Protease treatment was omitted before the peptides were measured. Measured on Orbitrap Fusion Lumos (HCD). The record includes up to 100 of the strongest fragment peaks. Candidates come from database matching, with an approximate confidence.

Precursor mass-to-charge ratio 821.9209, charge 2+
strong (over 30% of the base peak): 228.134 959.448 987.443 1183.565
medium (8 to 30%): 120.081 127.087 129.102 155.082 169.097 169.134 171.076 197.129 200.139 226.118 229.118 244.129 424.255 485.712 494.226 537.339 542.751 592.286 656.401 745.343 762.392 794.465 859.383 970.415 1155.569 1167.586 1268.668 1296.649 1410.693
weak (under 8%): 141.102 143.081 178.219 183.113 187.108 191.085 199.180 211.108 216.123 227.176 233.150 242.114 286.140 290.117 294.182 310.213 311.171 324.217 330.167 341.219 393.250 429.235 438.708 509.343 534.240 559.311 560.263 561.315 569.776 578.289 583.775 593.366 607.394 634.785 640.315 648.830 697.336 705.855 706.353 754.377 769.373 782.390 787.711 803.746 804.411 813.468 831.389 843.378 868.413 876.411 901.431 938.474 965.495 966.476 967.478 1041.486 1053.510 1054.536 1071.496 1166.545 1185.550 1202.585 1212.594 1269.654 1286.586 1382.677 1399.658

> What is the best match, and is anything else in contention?
SMANRGQNQPVLNIT
Confidence: 0.99

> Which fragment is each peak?
233.150 [y2]; 656.401 [y6]; 290.117 [b3]; 560.263 [b5]; 745.343 [b7]; 859.383 [b8]; 987.443 [b9]; 494.226 [b9++]; 542.751 [b10++]; 1183.565 [b11]; 592.286 [b11++]; 1296.649 [b12]; 648.830 [b12++]; 1410.693 [b13]; 705.855 [b13++]; 762.392 [b14++]; 330.167 [y3-NH3]; 970.415 [b9-NH3]; 485.712 [b9-NH3++]; 534.240 [b10-NH3++]; 1166.545 [b11-NH3]; 583.775 [b11-NH3++]; 640.315 [b12-NH3++]; 697.336 [b13-NH3++]; 191.085 [a2]; 831.389 [a8]; 959.448 [a9]; 1155.569 [a11]; 310.213 [int(PVL)]; 341.219 [int(LNI)]; 424.255 [int(PVLN)]; 537.339 [int(PVLNI)]

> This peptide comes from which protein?
Carbamoyl-phosphate synthase [ammonia], mitochondrial (CPS1, P31327), residues 312 to 326.